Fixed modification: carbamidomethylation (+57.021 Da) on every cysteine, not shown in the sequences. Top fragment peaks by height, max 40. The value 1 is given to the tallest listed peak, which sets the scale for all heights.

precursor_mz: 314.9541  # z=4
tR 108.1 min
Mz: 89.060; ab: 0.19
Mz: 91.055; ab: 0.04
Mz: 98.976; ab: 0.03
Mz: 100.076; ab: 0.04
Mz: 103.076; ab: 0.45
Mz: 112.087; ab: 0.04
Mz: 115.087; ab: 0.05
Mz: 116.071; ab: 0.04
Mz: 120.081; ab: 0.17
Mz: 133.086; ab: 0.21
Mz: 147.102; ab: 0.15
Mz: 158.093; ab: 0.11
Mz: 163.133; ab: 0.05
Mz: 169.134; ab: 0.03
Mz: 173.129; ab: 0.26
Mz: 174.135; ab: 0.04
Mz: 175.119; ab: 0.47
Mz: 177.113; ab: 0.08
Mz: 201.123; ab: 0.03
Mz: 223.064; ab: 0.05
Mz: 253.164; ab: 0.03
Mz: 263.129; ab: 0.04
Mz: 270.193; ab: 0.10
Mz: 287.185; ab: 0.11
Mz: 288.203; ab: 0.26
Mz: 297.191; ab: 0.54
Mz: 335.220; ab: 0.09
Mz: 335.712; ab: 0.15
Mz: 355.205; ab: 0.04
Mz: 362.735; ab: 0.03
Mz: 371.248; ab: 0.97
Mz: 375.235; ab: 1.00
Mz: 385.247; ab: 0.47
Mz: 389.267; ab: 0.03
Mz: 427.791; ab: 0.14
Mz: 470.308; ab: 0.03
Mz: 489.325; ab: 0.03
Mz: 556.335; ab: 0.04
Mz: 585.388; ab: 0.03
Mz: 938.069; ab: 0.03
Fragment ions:
112.087	Imm-R-NH3
120.081	Imm-F
158.093	y1-NH3
173.129	int. LS-CO
175.119	y1
201.123	int. LS
253.164	b2-NH3
270.193	b2
287.185	b4^2
288.203	y2
335.712	b5^2
375.235	y3
385.247	b6^2
389.267	a3
470.308	y4-H2O
556.335	b4-NH3
Putative peptide: RLFRPVLSLR (near certain, 99%)
Molecular formula: C58H101N19O12 | Monoisotopic mass: 1255.7877 Da | Explained intensity: 49% | Cleavages seen: 7 of 9 | Taxon: Helicobacter pylori | Precursor neutral mass: 1255.787 Da

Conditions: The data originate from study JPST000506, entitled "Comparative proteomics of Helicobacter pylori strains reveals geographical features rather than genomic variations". Recorded for this sample: organism: Helicobacter pylori. enzyme=trypsin.